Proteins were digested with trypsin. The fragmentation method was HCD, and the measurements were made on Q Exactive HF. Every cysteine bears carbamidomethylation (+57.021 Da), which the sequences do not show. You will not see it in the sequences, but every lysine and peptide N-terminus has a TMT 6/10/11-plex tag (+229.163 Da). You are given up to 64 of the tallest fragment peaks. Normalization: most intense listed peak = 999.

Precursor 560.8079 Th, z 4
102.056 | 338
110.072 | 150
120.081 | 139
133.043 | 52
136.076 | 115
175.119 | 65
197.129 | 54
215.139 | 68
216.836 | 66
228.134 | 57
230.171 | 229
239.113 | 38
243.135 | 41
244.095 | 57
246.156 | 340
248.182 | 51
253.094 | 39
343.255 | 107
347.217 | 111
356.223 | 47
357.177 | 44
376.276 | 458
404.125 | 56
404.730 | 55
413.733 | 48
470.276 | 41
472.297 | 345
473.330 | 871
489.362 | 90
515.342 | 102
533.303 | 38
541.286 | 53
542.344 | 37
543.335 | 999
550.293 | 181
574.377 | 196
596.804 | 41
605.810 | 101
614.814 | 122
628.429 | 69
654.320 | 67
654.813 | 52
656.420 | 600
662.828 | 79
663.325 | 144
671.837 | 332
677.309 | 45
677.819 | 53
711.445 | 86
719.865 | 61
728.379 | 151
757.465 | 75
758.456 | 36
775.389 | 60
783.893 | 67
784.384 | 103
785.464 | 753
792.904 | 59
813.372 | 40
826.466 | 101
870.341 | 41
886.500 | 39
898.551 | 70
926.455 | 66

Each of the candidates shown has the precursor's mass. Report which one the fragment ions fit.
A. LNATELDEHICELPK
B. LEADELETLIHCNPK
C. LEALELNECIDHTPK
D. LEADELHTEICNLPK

The answer is C, LEALELNECIDHTPK.

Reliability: near certain
Assignments:
y1: 376.276
y2: 473.330
y3: 574.377
y4++: 356.223
y5: 826.466
y5++: 413.733
y6++: 470.276
y7++: 550.293
y8++: 614.814
y9++: 671.837
y10++: 728.379
y11++: 792.904
b1: 343.255
b2: 472.297
b3: 543.335
b4: 656.420
b5: 785.464
b6: 898.551
y4-H2O++: 347.217
y5-H2O++: 404.730
y7-H2O++: 541.286
y8-H2O++: 605.810
y9-H2O++: 662.828
y9-NH3++: 663.325
y10-NH3++: 719.865
y11-H2O++: 783.893
y11-NH3++: 784.384
a3: 515.342
a4: 628.429
a5: 757.465
int. LE-CO: 215.139
int. LN: 228.134
int. HT: 239.113
int. LE: 243.135
int. NE: 244.095
int. DH: 253.094
int. ELN: 357.177
int. NEC: 404.125
imm E: 102.056
imm H: 110.072
imm C(cam): 133.043
cleaved tag: 230.171